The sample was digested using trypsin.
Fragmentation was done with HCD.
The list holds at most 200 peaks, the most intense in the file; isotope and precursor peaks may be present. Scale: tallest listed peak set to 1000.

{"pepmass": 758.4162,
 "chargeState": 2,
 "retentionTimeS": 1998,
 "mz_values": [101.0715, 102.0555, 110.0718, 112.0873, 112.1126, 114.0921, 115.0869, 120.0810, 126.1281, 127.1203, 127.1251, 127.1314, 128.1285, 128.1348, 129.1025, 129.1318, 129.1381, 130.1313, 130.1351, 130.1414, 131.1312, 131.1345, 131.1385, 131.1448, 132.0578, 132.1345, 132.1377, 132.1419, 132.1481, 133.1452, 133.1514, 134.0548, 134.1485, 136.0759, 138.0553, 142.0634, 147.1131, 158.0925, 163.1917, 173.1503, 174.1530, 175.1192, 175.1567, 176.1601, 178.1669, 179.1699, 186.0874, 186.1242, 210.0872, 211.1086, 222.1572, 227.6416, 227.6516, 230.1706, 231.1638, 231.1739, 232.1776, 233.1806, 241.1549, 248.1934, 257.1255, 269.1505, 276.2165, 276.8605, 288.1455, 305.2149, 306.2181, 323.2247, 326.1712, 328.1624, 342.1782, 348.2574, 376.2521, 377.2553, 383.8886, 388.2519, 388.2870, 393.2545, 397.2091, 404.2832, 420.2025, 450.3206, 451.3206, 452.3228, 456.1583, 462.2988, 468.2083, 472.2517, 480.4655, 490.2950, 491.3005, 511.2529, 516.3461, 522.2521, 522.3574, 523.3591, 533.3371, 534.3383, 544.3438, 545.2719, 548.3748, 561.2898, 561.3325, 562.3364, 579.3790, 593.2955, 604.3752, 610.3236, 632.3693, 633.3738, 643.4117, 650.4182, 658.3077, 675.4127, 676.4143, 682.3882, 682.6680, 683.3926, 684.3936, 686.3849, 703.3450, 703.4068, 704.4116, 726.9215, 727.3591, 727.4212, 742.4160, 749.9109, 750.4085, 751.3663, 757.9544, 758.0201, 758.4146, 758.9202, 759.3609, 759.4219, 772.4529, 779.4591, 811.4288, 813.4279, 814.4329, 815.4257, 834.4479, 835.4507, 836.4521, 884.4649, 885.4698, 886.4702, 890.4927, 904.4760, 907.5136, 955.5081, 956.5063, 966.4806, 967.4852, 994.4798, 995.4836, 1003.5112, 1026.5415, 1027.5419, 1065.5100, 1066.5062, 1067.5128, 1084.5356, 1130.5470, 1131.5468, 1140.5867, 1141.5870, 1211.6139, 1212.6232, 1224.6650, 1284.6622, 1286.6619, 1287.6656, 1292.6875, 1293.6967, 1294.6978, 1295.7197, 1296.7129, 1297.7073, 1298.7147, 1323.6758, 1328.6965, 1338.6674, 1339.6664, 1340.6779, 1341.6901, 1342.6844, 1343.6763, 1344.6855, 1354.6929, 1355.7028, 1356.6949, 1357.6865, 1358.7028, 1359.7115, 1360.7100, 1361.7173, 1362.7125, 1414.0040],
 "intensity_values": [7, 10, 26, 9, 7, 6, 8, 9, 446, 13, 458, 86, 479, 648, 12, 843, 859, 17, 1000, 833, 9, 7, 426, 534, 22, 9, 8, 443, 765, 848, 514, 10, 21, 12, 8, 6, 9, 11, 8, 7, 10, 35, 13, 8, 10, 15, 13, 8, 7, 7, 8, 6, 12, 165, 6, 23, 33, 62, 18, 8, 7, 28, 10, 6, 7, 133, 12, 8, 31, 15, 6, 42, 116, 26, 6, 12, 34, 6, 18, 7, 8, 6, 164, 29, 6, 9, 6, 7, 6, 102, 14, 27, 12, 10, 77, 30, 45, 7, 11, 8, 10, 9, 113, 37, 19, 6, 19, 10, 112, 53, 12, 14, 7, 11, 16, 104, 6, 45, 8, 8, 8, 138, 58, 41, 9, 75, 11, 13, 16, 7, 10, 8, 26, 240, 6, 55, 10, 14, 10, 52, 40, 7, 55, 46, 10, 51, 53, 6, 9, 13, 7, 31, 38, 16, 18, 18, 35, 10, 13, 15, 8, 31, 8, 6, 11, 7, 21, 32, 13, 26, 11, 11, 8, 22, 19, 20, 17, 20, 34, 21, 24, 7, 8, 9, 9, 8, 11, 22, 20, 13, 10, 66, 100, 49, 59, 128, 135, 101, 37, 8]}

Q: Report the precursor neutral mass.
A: By the relation M = (m/z − 1.00728) × 2, M is 1514.818 Da.

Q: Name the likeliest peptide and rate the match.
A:
1. [TMTpro]-ANAAAMC[Carbamidomethyl]AK[TMTpro]: confident

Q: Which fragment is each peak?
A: reporter = 126.1281, reporter = 127.1203, reporter = 127.1251, reporter = 127.1314, reporter = 128.1285, reporter = 128.1348, reporter = 129.1318, reporter = 129.1381, reporter = 130.1313, reporter = 130.1351, reporter = 130.1414, reporter = 131.1312, reporter = 131.1345, reporter = 131.1385, reporter = 131.1448, reporter = 132.1345, reporter = 132.1377, reporter = 132.1419, reporter = 132.1481, reporter = 133.1452, reporter = 133.1514, reporter = 134.1485, internal NAA = 257.1255, intact tag = 305.2149, intact tag isotope = 306.2181, internal NAAA = 328.1624, a1 = 348.2574, b1 = 376.2521, b1 isotope = 377.2553, y1 = 451.3206, y1 isotope = 452.3228, a2 = 462.2988, b2 = 490.2950, b2 isotope = 491.3005, y2 = 522.3574, y2 isotope = 523.3591, a3 = 533.3371, a3 isotope = 534.3383, b3 = 561.3325, b3 isotope = 562.3364, a4 = 604.3752, b4 = 632.3693, b4 isotope = 633.3738, a5 = 675.4127, y3 = 682.3882, y3 isotope = 683.3926, y3 2nd isotope = 684.3936, b5-NH3 = 686.3849, b5 = 703.4068, b5 isotope = 704.4116, parent-NH3++ = 749.9109, parent-NH3++ isotope = 750.4085, parent++ = 758.4146, y4 = 813.4279, y4 isotope = 814.4329, b6 = 834.4479, b6 isotope = 835.4507, b6 2nd isotope = 836.4521, y5 = 884.4649, y5 isotope = 885.4698, y5 2nd isotope = 886.4702, y6 = 955.5081, y6 isotope = 956.5063, a7 = 966.4806, a7 isotope = 967.4852, b7 = 994.4798, y7 = 1026.5415, y7 isotope = 1027.5419, b8 = 1065.5100, y8 = 1140.5867

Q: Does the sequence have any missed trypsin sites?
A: No site was missed.

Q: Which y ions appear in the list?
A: y1, y2, y3, y4, y5, y6, y7 and y8.